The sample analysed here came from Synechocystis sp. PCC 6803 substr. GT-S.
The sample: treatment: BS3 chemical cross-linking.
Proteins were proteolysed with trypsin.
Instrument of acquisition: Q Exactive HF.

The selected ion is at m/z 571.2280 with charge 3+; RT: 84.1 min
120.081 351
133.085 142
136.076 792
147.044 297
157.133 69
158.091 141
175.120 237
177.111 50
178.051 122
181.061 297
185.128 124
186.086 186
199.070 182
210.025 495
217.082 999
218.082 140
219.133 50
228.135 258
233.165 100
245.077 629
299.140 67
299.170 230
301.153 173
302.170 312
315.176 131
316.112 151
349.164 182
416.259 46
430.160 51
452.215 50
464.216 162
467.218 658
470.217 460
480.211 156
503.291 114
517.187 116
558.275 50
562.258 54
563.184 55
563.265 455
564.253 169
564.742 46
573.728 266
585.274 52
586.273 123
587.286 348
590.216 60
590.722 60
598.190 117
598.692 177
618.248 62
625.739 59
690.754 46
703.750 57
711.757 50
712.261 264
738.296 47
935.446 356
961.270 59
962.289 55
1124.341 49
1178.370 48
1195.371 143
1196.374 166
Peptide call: DEANSYLDYAINALS with an iron(III) ion in place of three protons (+52.911 Da) (unlocalised) 75%
Observed mass: 1710.662 Da
Labelled peaks:
| m/z | ion |
|---|---|
| 136.076 | Imm-Y |
| 217.082 | a2 |
| 219.133 | y2 |
| 245.077 | b2 |
| 299.170 | int AIN |
| 316.112 | b3 |
| 430.160 | b4 |
| 517.187 | b5 |
| 961.270 | b8 |
| 1124.341 | b9 |
| 1195.371 | b10 |
| 1196.374 | b10+i |